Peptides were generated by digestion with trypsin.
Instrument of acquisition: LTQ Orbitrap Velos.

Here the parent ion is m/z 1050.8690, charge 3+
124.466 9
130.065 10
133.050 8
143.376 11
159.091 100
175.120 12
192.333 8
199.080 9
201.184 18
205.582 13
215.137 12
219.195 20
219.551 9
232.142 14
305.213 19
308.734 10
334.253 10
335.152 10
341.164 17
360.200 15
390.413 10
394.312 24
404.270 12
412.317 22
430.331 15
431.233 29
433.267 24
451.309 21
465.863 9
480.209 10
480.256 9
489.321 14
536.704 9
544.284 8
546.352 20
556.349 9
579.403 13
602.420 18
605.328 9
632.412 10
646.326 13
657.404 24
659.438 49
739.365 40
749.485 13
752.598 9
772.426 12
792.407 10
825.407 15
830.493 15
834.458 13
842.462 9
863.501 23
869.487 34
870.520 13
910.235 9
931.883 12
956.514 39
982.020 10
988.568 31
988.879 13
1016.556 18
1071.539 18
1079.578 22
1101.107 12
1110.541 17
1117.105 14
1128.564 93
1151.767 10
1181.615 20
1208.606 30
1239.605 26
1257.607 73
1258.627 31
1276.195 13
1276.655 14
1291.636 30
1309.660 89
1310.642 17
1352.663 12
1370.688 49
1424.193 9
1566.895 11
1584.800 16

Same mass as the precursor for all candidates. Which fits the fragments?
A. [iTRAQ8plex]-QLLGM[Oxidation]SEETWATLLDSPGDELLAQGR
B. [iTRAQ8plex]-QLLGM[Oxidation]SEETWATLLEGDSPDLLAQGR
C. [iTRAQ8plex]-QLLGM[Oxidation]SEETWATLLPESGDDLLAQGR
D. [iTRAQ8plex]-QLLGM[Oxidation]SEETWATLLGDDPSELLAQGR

(B)

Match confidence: high
Peaks accounted for: 175.12 y1, 232.14 y2, 360.20 y3, 431.23 y4, 657.40 y6, 772.43 y7, 869.49 y8, 956.51 y9, 1071.54 y10, 1128.56 y11, 1257.61 y12, 1370.69 y13, 1584.80 y15, 433.27 b1, 546.35 b2, 659.44 b3, 863.50 b5, 1079.58 b7, 1208.61 b8, 1309.66 b9, 1110.54 y11-H2O, 1239.61 y12-H2O, 1352.66 y13-H2O, 1291.64 b9-H2O, 215.14 int. TL, 159.09 imm. W, 305.21 tag ion